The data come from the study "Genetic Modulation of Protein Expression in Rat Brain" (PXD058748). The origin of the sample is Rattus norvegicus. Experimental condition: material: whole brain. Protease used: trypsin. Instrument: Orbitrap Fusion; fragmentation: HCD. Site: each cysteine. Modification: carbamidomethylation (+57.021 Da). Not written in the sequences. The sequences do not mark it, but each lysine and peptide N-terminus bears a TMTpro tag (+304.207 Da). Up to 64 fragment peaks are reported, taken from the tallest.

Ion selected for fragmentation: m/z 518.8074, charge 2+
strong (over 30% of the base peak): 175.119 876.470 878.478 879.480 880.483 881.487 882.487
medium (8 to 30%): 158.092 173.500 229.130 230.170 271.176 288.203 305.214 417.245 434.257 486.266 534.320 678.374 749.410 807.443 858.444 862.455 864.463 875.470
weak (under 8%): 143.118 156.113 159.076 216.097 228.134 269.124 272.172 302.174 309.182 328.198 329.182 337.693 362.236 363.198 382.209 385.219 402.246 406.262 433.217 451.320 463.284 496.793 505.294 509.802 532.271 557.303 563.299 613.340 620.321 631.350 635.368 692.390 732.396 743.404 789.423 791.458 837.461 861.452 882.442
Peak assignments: 175.119 (y1); 288.203 (y2); 402.246 (y4); 631.350 (y7); 406.262 (b1); 463.284 (b2); 534.320 (b3); 635.368 (b4); 692.390 (b5); 749.410 (b6); 158.092 (y1-NH3); 271.176 (y2-NH3); 328.198 (y3-NH3); 385.219 (y4-NH3); 486.266 (y5-NH3); 557.303 (y6-NH3); 613.340 (y7-H2O); 509.802 (parent-H2O^2); 216.097 (int TGG); 228.134 (int GGL); 329.182 (int TGGL); 305.214 (cleaved tag)
Possible identities:
* TGATGGLR: confident
Monoisotopic mass: 1035.5997 Da | Mass error: +0.5 ppm | Share of listed intensity explained: 31% | Cleavages seen: 7 of 7 | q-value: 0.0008 | From protein: Transmembrane protein 229A (Tmem229a, A0ABK0LBW2) | Location: 21-28 | Observed mass: 1035.600 Da | Stretches of unproven order: none